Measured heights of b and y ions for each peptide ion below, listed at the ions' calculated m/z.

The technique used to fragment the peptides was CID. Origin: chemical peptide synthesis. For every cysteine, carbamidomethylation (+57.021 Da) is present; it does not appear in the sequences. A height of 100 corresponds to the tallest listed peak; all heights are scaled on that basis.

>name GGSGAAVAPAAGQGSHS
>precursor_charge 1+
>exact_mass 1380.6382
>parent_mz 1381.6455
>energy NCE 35
m/z|height|label
572.2423|11|y6
643.2794|14|y7
714.3165|4|y8
739.3734|1|b10
810.4105|5|b11
811.3693|100|y9
867.4319|3|b12
882.4064|59|y10
981.4749|12|y11
995.4905|6|b13
1052.5120|18|y12
1123.5491|3|y13
1139.5439|6|b15
1180.5706|8|y14
1267.6025|8|y15
1276.6029|54|b16
1324.6240|2|y16

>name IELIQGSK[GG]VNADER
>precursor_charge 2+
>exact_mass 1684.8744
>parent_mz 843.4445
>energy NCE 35
m/z|height|label
243.1339|8|b2
304.1616|27|y2
356.2180|32|b3
419.1885|11|y3
469.3021|10|b4
473.2411|1|y7 2+
490.2256|10|y4
492.2797|1|b8 2+
541.8138|2|b9 2+
545.2678|2|y9 2+
597.3607|14|b5
604.2686|56|y5
609.2971|8|y10 2+
634.3539|3|b11 2+
654.3821|4|b6
665.8391|28|y11 2+
691.8674|2|b12 2+
703.3369|37|y6
722.3812|39|y12 2+
741.4141|4|b7
756.3887|3|b13 2+
786.9025|50|y13 2+
945.4749|19|y7
983.5520|13|b8
1032.5068|22|y8
1082.6205|17|b9
1089.5283|100|y9
1196.6633|8|b10
1217.5869|57|y10
1267.7004|9|b11
1330.6710|9|y11
1382.7274|19|b12
1443.7550|3|y12
1511.7700|4|b13

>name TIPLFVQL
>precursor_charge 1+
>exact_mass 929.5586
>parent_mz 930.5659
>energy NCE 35
m/z|height|label
506.2973|3|y4
572.3442|5|b5
671.4127|19|b6
716.4341|100|y6
799.4713|11|b7

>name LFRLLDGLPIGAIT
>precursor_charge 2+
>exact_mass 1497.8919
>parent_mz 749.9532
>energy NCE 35
m/z|height|label
233.1496|3|y2
361.2082|4|y4
417.2609|4|b3
513.3107|2|b9 2+
530.3449|3|b4
569.8528|2|b10 2+
571.3450|82|y6
598.3635|4|b11 2+
619.8770|25|y12 2+
633.8821|93|b12 2+
643.4290|10|b5
684.4291|6|y7
690.4241|66|b13 2+
693.4112|2|y13 2+
741.4505|18|y8
758.4559|14|b6
815.4774|3|b7
856.4775|6|y9
928.5615|100|b8
969.5615|2|y10
1025.6143|2|b9
1082.6456|5|y11
1138.6982|24|b10
1195.7197|3|b11
1238.7467|2|y12
1266.7568|27|b12

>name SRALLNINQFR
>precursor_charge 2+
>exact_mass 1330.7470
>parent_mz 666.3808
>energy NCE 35
m/z|height|label
244.1404|16|b2
315.1775|8|b3
322.1874|8|y2
328.1979|4|b6 2+
339.1901|3|y5 2+
384.7400|2|b7 2+
428.2616|15|b4
441.7614|4|b8 2+
450.2459|13|y3
452.7536|7|y7 2+
505.7907|9|b9 2+
509.2956|2|y8 2+
541.3456|25|b5
544.8142|4|y9 2+
564.2889|41|y4
579.3250|7|b10 2+
622.8647|23|y10 2+
655.3886|35|b6
677.3729|29|y5
768.4727|38|b7
791.4158|89|y6
882.5156|36|b8
904.4999|72|y7
1010.5742|45|b9
1017.5840|40|y8
1088.6211|100|y9
1157.6426|45|b10

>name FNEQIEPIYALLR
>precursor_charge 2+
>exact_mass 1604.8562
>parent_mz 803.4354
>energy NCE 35
m/z|height|label
262.1186|4|b2
288.2030|4|y2
374.7394|2|y6 2+
391.1612|10|b3
401.2871|8|y3
423.2658|2|y7 2+
472.3242|11|y4
487.7871|2|y8 2+
519.2198|12|b4
544.3292|2|y9 2+
608.3585|4|y10 2+
632.3038|26|b5
635.3875|15|y5
672.8797|13|y11 2+
729.9012|10|y12 2+
748.4716|7|y6
761.3464|33|b6
845.5244|80|y7
858.3992|5|b7
971.4833|9|b8
974.5670|100|y8
1087.6510|38|y9
1134.5466|4|b9
1205.5837|3|b10
1215.7096|14|y10
1318.6677|3|b11
1344.7522|10|y11
1431.7518|8|b12